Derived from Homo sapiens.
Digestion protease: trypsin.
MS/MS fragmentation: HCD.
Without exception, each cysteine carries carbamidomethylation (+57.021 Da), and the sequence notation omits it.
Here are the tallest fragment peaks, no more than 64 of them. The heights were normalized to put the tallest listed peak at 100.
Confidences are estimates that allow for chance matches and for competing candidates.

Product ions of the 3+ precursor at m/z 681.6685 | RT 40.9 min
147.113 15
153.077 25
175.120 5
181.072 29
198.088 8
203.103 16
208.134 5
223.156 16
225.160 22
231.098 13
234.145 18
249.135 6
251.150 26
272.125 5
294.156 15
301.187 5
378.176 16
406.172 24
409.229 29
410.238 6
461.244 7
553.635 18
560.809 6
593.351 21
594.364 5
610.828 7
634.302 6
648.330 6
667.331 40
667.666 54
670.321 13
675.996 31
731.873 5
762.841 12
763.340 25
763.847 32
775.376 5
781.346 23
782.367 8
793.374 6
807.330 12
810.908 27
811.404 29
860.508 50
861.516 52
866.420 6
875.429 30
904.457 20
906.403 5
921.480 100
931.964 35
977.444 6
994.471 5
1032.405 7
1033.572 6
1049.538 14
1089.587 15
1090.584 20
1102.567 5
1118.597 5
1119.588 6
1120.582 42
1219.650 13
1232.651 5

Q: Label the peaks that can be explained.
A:
m/z 147.11: y1 +K
m/z 234.15: y2 +S
m/z 921.48: y8
m/z 461.24: y8²⁺
m/z 1049.54: y9 +Q
m/z 1120.58: y10 +A
m/z 1219.65: y11 +V
m/z 731.87: y13²⁺ +NE
m/z 810.91: y15²⁺ +GT
m/z 875.43: y16²⁺ +E
m/z 931.96: y17²⁺ +L
m/z 181.07: b1 +(carb)-H
m/z 294.16: b2 +L
m/z 994.47: b9
m/z 904.46: y8-NH3
m/z 1102.57: y10-H2O
m/z 866.42: y16-H2O²⁺
m/z 807.33: b7-NH3
m/z 906.40: b8-NH3
m/z 977.44: b9-NH3
m/z 153.08: a1
m/z 676.00: prec-NH3³⁺
m/z 811.40: y15²⁺ 13C

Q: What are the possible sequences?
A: (carb)-HLEGTNEVAQPSREFASK
Estimated confidence: near certain, 99%

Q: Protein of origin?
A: E3 ubiquitin-protein ligase Topors (TOPORS, Q9NS56), residues 802 to 819.

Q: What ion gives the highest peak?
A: That's y8 at m/z 921.480, in other words the last 8 residues (PSREFASK), charge 1+.

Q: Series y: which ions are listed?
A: y1, y2, y8, y9, y10, y11, y13, y15, y16 and y17.

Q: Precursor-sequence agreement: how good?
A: Taking 681.6679 as the calculated m/z, the error equals +0.9 ppm.